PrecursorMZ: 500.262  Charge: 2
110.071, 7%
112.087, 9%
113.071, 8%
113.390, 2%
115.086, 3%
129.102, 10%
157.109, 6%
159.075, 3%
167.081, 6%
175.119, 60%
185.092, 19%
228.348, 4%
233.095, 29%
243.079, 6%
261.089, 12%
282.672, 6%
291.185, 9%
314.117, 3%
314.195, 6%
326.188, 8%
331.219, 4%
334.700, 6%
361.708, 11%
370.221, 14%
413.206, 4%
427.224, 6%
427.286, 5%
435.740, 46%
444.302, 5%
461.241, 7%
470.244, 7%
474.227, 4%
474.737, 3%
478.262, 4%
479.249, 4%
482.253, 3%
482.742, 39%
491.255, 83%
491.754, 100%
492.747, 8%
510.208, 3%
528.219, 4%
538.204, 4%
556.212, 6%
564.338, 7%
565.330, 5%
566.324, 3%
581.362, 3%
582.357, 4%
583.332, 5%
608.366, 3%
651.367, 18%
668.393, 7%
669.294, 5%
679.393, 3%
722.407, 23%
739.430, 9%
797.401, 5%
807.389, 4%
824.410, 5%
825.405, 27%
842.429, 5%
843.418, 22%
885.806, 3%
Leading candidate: EMASHLRR 0.99
Calculated mass: 998.5080 Da
Explained intensity: 74%
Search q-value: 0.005
Protein: Profilin-1 (Pfn1, P62962)
Measured neutral mass: 998.509 Da
Order taken from the database: none
Labelled peaks:
mz,ion
110.071,imm H
112.087,imm R-NH3
157.109,y1-H2O
159.075,int(AS)
175.119,y1
233.095,a2
243.079,b2-H2O
261.089,b2
282.672,y4-NH3^2+
291.185,y4^2+
314.117,b3-H2O
314.195,y2-NH3
326.188,y5-NH3^2+
331.219,y2
334.700,y5^2+
361.708,y6-NH3^2+
370.221,y6^2+
413.206,b7^2+
427.224,y7-NH3^2+
435.740,y7^2+
444.302,y3
491.255,prec-H2O^2+
491.754,prec-NH3^2+
528.219,a5
538.204,b5-H2O
556.212,b5
564.338,y4-NH3
581.362,y4
651.367,y5-NH3
668.393,y5
669.294,b6
722.407,y6-NH3
739.430,y6
797.401,a7
807.389,b7-H2O
825.405,b7

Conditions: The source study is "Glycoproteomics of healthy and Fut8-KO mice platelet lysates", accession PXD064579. The sample is from Mus musculus. Experimental condition: material: platelet lysate; extract: HILIC glycopeptide enrichment of tryptic peptides. The peptides come from proteins digested with trypsin. Recorded with HCD fragmentation (instrument: Orbitrap Exploris 480).